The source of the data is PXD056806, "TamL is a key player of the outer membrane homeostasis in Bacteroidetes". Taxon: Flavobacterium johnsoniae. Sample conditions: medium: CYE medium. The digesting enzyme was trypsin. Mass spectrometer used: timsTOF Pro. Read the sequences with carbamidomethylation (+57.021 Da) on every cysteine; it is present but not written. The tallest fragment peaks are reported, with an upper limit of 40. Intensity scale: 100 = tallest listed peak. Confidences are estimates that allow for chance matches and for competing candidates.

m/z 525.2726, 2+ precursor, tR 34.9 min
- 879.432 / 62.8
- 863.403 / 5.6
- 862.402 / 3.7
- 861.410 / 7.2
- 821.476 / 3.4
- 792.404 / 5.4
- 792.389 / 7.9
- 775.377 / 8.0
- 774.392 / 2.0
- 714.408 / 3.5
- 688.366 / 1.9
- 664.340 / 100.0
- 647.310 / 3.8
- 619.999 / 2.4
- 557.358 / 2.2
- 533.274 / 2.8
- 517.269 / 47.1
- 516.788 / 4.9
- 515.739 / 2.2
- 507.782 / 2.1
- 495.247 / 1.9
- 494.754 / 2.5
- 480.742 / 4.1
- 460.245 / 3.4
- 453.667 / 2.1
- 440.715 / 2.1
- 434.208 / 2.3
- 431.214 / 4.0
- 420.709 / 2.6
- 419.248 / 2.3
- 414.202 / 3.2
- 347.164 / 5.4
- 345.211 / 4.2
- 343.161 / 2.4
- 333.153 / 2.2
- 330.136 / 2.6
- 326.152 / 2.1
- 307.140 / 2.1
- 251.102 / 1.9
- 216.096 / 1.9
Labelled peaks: 347.164 (y3 +N[Deamidated]GR) | 460.245 (y4 +L) | 517.269 (y5 +G) | 664.340 (y6 +F) | 792.404 (y7 +Q) | 879.432 (y8 +S) | 533.274 (b5) | 330.136 (y3-NH3) | 647.310 (y6-NH3) | 775.377 (y7-NH3) | 861.410 (y8-H2O) | 862.402 (y8-NH3) | 431.214 (y8-H2O^2) | 480.742 (y9-H2O^2) | 216.096 (int(SQ)) | 333.153 (int(QFG)) | 343.161 (int(GLN[Deamidated]G))
Shortlist:
- AVSQFGLN[Deamidated]GR (90%)
Share of listed intensity explained: 80%
Cleavages seen: 6 of 9
Measured neutral mass: 1048.531 Da
Stretches of unproven order: A1-V2, N8-R10